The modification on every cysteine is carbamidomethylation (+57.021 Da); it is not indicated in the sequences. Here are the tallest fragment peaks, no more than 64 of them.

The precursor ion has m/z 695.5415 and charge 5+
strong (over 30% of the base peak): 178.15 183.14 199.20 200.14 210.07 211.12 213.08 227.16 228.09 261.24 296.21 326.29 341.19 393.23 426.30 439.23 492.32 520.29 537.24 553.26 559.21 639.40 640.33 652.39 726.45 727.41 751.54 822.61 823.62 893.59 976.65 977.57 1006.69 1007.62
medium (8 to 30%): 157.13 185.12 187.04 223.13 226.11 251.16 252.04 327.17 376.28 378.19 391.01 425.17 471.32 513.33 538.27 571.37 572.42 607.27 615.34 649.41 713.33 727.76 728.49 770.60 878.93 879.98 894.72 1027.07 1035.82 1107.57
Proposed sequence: IPLDPIAGYKEPACDDPDTEQAALAAVDYINK
Conf.: 90%
Mods: only the fixed ones
Mass error: +0.1 ppm
Cleavages seen: 9 of 31
Neutral mass: 3472.671 Da
Peptide ends: one end was not made by the enzyme
Peak assignments: 261.24 -> y2, 537.24 -> y4, 652.39 -> y5, 751.54 -> y6, 376.28 -> y6^2, 822.61 -> y7, 893.59 -> y8, 1006.69 -> y9, 439.23 -> b4, 649.41 -> b6, 183.14 -> a2, 296.21 -> a3, 538.27 -> y4 13C, 823.62 -> y7 13C, 894.72 -> y8 13C

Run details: Proteins were subjected to digestion with trypsin. The peptide ions were fragmented by HCD. Fragment m/z values are accurate only to about 0.5.